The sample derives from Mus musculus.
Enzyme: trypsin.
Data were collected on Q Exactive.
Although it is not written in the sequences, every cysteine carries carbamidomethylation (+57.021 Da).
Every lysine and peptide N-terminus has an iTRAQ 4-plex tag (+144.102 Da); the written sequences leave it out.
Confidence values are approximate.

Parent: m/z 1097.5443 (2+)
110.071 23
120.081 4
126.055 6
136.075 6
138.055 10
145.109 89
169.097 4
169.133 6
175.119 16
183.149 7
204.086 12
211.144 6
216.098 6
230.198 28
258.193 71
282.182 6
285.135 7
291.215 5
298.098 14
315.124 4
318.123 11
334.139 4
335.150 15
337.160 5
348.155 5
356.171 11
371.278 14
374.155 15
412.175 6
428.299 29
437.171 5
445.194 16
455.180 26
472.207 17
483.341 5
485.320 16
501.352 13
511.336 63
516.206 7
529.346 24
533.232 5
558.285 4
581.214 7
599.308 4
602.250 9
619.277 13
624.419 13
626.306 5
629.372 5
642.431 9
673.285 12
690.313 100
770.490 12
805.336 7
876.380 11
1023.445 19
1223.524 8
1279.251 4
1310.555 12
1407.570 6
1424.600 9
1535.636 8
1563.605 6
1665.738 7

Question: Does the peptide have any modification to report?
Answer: Negative.

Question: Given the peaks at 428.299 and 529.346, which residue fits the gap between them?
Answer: Spacing 101.047 -> threonine (T), residue mass 101.048.

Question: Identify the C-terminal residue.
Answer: R, that is, arginine.

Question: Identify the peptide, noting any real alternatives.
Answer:
#1 IIGTLQNSAEFADAFHCR, 99%

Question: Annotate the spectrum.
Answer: 110.07 [H immonium], 120.08 [F immonium], 145.11 [tag ion], 175.12 [y1], 230.20 [a1], 258.19 [b1], 285.14 [internal-FH], 298.10 [internal-HC], 318.12 [y2-NH3], 334.14 [internal-FAD], 335.15 [y2], 348.16 [internal-AEF], 356.17 [internal-AFH], 371.28 [b2], 428.30 [b3], 455.18 [y3-NH3], 472.21 [y3], 501.35 [a4], 511.34 [b4-H2O], 529.35 [b4], 602.25 [y4-NH3], 619.28 [y4], 624.42 [b5-H2O], 642.43 [b5], 673.29 [y5-NH3], 690.31 [y5], 770.49 [b6], 805.34 [y6], 876.38 [y7], 1023.45 [y8], 1223.52 [y10], 1310.56 [y11], 1407.57 [y12-NH3], 1424.60 [y12], 1535.64 [y13-NH3], 1665.74 [y14]

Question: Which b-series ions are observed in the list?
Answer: b1, b2, b3, b4, b5 and b6.